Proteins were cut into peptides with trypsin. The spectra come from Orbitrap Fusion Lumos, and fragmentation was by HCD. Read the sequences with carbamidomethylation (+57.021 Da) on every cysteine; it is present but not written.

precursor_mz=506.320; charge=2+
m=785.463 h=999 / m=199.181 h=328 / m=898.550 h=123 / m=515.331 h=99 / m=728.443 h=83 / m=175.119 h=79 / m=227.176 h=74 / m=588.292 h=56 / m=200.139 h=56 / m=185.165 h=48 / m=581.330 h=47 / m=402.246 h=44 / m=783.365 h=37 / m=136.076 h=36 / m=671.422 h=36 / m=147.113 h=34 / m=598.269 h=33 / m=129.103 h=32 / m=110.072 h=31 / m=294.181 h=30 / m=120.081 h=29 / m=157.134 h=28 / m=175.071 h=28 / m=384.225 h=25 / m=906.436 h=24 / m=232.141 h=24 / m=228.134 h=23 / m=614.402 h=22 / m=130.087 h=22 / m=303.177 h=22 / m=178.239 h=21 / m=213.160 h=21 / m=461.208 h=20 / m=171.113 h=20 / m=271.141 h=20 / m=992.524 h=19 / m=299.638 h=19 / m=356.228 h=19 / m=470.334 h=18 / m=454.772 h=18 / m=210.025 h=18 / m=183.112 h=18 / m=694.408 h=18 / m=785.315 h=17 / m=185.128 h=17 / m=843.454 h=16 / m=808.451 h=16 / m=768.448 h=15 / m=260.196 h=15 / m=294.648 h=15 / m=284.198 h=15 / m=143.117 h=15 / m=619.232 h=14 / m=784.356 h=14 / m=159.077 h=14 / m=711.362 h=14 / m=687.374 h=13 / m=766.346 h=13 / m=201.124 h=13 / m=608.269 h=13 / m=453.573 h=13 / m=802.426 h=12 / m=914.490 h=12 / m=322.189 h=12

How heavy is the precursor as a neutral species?
Subtract 1.00728 from the m/z and multiply the result by 2: 1010.625 Da.

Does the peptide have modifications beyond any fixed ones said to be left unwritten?
No reportable modification.

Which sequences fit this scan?
LLGGGVLVQR
Estimated confidence: 99%

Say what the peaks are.
143.117 (int LG-CO); 171.113 (int LG); 175.119 (y1); 185.165 (int VL-CO); 199.181 (a2); 200.139 (int VQ-CO); 213.160 (int VL); 227.176 (b2); 228.134 (int VQ); 271.141 (int GGGV); 284.198 (b3); 303.177 (y2); 402.246 (y3); 515.331 (y4); 614.402 (y5); 671.422 (y6); 728.443 (y7); 785.463 (y8); 898.550 (y9)